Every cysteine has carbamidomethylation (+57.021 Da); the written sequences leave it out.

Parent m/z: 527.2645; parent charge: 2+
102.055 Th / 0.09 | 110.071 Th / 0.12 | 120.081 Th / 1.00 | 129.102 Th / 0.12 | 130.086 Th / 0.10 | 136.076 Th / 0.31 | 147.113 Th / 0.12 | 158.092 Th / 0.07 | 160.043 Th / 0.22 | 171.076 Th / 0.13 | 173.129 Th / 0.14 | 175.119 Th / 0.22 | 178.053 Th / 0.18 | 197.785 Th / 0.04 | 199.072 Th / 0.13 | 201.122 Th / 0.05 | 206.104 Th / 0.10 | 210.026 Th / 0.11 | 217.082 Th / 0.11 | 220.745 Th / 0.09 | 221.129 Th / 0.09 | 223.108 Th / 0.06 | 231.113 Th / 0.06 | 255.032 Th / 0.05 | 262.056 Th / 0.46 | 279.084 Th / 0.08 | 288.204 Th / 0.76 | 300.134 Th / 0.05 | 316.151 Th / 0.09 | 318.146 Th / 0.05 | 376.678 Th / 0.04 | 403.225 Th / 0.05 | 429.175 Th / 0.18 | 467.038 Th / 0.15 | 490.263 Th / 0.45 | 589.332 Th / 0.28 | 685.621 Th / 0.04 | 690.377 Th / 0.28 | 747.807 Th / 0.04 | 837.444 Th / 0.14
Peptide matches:
* ESFTVSDIR [very strong, 99%]
Calculated monoisotopic mass: 1052.5138 Da
Share of listed intensity explained: 55%
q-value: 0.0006
Measured neutral mass: 1052.514 Da
Cleavage: one end was not made by the enzyme
Residues the ladder does not order: E1-S2, S6-D7
Identified fragments: {"175.119": "y1", "288.204": "y2", "490.263": "y4", "589.332": "y5", "690.377": "y6", "837.444": "y7", "217.082": "b2", "158.092": "y1-NH3", "199.072": "b2-H2O", "102.055": "a1", "173.129": "int TV-CO", "201.122": "int TV", "316.151": "int SDI", "120.081": "imm(F)"}

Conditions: The enzyme used for digestion was trypsin. Instrument: Orbitrap Fusion. Where isotope peaks gave a fragment's charge, it was converted to its singly charged m/z.